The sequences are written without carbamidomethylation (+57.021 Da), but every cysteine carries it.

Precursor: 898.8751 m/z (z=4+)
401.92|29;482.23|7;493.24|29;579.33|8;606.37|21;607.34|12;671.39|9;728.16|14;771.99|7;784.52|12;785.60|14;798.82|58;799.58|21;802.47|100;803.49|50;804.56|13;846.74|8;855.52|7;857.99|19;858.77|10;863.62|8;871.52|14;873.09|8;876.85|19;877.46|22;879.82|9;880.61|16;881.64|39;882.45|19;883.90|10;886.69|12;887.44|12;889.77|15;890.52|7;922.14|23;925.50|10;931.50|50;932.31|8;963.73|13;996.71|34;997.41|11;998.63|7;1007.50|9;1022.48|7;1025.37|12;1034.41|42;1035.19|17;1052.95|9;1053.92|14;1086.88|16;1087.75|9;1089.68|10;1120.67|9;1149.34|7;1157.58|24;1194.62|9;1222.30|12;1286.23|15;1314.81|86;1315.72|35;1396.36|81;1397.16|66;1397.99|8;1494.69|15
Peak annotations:
m/z 802.47: y7
m/z 1314.81: b24++
m/z 1396.36: b25++
m/z 803.49: y7 M+1
m/z 1034.41: b28+++
m/z 996.71: b27+++
m/z 401.92: y7++
m/z 493.24: y4
m/z 606.37: y5
m/z 876.85: b24+++
m/z 857.99: y15++ or b23+++
m/z 1286.23: b23++
m/z 963.73: b26+++
m/z 784.52: y7-H2O
m/z 1022.48: y9
Candidates, best first:
- AIDDEDGDHVGEFDHPEGDFDEEGYPVIGTCR 0.90
Bond coverage: 6 of 31
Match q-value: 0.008
Protein's organism: Magallana gigas
Neutral mass: 3591.471 Da
Order not fixed by the main ion series: A1-E23, G29-R32

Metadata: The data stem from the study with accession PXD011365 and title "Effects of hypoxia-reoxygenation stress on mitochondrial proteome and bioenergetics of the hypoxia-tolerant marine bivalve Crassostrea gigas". The sample was prepared from Magallana gigas. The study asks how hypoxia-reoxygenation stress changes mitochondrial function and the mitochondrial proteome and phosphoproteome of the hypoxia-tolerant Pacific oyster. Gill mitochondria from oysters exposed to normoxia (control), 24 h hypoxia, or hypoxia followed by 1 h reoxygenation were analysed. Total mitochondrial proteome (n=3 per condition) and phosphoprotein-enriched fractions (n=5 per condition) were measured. Sample details: material: gill mitochondria; extract: phosphoprotein-enriched mitochondrial proteins. Protease for the digest: trypsin. Expect fragment mass errors of up to 0.5 m/z.